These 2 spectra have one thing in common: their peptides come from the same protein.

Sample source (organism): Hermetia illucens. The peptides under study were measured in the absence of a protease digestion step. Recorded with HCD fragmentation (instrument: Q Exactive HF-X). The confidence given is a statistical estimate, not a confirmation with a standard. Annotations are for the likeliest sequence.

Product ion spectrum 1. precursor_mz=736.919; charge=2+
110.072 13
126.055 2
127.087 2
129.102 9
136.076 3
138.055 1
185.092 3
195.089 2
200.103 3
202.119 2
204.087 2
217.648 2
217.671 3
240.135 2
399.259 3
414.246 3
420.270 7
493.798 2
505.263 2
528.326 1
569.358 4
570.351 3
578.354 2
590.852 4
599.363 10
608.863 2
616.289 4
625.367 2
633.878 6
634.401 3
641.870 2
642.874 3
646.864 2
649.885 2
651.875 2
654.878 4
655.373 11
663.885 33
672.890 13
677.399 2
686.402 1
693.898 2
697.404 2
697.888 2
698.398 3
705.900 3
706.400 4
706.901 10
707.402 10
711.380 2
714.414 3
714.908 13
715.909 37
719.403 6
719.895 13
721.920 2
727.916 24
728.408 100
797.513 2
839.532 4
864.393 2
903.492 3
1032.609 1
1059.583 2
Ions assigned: {"505.263": "y4", "903.492": "y7 +LRE", "1059.583": "y8 +R", "414.246": "b4", "570.351": "b5 +R", "839.532": "b7 +LR", "420.270": "b7++", "599.363": "b10++ +ETK", "663.885": "b11++ +E", "616.289": "y5-H2O", "240.135": "b3-H2O", "590.852": "b10-NH3++", "654.878": "b11-H2O++", "655.373": "b11-NH3++", "727.916": "prec-H2O++", "728.408": "prec-NH3++"}
Best match: SAVRRLRETKEQ
Match confidence: near certain

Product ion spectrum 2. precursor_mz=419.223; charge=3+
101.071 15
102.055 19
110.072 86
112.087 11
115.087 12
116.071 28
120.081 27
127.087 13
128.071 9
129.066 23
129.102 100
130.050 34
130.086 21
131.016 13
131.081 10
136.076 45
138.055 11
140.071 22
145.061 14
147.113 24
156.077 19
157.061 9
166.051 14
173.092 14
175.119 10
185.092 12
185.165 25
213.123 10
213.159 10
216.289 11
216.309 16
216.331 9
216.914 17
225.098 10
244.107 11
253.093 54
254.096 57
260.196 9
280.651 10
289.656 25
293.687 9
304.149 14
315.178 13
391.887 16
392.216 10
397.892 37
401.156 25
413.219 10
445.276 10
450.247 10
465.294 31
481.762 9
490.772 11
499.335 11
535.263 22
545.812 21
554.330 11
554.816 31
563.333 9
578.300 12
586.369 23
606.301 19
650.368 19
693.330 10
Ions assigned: {"166.051": "y1 +M[+15.9949]", "450.247": "y3 +RK", "563.333": "y4 +L", "650.368": "y5 +S", "315.178": "b3 +GTR", "535.263": "b5 +YG", "606.301": "b6 +A", "693.330": "b7 +S", "481.762": "b9++ +LR", "545.812": "b10++ +K", "102.055": "y1-CH4SO", "499.335": "y4-CH4SO", "586.369": "y5-CH4SO", "131.081": "a2", "397.892": "prec-CH4SO+++", "413.219": "prec-H2O+++", "112.087": "imm. R-NH3", "136.076": "imm. Y"}
Best match: GTRYGASLRKM[+15.9949]
Match confidence: near certain

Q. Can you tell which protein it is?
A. 60S ribosomal protein L37a (HERILL_LOCUS2935, A0A7R8UFF5).

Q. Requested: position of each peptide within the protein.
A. GTRYGASLRKM (15-25), SAVRRLRETKEQ (81-92).

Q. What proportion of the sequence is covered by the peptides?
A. Of the 92 residues in the protein, the peptides cover 23, or 25%.